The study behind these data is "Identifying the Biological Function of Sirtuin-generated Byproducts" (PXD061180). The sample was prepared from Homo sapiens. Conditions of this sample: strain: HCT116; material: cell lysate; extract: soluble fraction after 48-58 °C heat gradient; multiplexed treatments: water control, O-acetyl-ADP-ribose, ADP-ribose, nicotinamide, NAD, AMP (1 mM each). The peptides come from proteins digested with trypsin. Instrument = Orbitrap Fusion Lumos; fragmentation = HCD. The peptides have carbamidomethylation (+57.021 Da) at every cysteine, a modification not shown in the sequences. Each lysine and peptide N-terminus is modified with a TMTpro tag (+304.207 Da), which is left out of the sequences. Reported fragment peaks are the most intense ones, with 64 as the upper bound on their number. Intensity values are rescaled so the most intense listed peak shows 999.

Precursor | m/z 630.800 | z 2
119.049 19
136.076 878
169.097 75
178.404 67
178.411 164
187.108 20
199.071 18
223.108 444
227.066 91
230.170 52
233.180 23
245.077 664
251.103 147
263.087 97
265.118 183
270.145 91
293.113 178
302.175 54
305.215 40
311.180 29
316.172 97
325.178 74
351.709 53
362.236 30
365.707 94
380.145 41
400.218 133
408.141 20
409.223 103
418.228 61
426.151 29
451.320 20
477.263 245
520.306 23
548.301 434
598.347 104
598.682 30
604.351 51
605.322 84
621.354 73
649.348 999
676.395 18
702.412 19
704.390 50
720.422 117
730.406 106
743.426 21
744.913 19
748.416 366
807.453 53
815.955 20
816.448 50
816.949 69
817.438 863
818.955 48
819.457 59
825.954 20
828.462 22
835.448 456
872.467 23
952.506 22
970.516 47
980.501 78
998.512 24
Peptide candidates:
* GDATVSYED: 99%
Modifications: only the fixed ones
Elemental formula: C47[13C]7H82N10[15N]2O22
Calculated mass: 1259.5842 Da
Bonds covered: 7 of 8
Protein's organism: Homo sapiens
Peptide ends: one end was not made by the enzyme
Order not fixed by the main ion series: E8-D9
Fragment annotation: 649.348 -> b4, 136.076 -> imm. Y, 817.438 -> b6-H2O, 245.077 -> y2-H2O, 835.448 -> b6, 223.108 -> int. SY-CO, 548.301 -> b3, 748.416 -> b5, 477.263 -> b2, 265.118 -> int. YE-CO, 293.113 -> int. YE, 251.103 -> int. SY, 720.422 -> a5, 730.406 -> b5-H2O, 263.087 -> y2, 980.501 -> b7-H2O, 169.097 -> int. VS-H2O, 621.354 -> a4, 807.453 -> a6, 970.516 -> a7, 380.145 -> int. SYE, 305.215 -> intact tag, 362.236 -> b1, 426.151 -> y3, 998.512 -> b7, 520.306 -> a3, 187.108 -> int. VS, 408.141 -> y3-H2O